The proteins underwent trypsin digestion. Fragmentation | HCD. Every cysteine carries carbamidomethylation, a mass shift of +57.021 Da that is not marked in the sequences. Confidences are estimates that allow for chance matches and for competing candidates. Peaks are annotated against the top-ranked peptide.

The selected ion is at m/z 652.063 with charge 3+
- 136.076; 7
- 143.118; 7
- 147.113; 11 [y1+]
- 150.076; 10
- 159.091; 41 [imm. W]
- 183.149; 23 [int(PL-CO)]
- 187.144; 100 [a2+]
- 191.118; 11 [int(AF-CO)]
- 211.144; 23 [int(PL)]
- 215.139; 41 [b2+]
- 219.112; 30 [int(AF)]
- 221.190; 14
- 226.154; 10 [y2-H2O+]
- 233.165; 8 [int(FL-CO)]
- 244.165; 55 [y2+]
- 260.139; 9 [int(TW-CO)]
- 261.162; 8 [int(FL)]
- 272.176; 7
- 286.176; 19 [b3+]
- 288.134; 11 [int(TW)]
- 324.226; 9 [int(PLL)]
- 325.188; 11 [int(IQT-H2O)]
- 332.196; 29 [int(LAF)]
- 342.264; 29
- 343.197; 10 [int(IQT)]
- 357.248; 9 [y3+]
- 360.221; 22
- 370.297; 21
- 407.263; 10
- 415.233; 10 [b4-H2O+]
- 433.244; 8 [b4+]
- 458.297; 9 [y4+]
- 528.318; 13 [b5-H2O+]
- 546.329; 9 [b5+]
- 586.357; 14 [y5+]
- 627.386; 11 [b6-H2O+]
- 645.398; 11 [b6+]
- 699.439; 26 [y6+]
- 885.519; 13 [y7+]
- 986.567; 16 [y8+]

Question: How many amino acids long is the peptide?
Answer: Peptide length = 17 residues.

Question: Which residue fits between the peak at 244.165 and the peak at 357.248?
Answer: They sit 113.083 apart, and that matches leucine or isoleucine (L/I) (residue mass 113.084).

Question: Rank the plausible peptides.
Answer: TLAFLVPLLTWIQTLPK, 0.99

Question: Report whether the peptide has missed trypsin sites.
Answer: There are none.

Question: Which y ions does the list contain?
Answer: y1, y2, y3, y4, y5, y6, y7 and y8.

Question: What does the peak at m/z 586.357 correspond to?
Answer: The signal at m/z 586.357 is annotated y5+: the last 5 residues (QTLPK), charge 1+.